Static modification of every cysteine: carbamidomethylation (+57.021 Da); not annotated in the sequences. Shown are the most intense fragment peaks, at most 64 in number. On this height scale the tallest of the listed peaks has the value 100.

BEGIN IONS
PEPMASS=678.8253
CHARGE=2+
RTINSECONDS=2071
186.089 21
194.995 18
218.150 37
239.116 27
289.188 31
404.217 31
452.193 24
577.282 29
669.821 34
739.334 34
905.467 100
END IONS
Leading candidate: GQEHTSVVDDAAK, 0.99
PTMs: none | Matched intensity: 95% | Cleavages seen: 6 of 12 | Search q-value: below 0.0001 | Neutral mass: 1355.636 Da | Residues the ladder does not order: G1-Q2, E3-H4, T5-V7, V8-D9, A12-K13
Peak identities: 218.150 (y2+), 289.188 (y3+), 404.217 (y4+), 905.467 (y9+), 186.089 (b2+), 452.193 (b4+), 739.334 (b7+), 577.282 (y11-H2O++), 669.821 (p-H2O++), 239.116 (int(HT))

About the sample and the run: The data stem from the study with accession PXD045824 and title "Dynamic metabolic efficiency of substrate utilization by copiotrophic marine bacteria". Species in the dataset: Alteromonas macleodii and Ruegeria pomeroyi DSS-3. Sample details: strain: DSS-3; material: cells; medium: acetate. The protein sample was treated with trypsin for digestion. Data were collected on Orbitrap Fusion.